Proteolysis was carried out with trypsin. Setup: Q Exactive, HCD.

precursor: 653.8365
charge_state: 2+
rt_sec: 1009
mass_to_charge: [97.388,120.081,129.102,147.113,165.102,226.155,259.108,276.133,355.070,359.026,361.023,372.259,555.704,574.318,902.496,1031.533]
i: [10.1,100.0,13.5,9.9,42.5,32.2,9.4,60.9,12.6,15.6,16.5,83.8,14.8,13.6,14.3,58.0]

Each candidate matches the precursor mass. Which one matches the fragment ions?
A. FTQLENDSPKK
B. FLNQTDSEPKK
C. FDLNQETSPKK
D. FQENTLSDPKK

D - FQENTLSDPKK.

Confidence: near certain
Assigned peaks: 147.113: y1, 372.259: y3, 574.318: y5, 902.496: y8, 1031.533: y9, 276.133: b2, 129.102: y1-H2O, 259.108: b2-NH3, 226.155: internal PK, 120.081: immonium F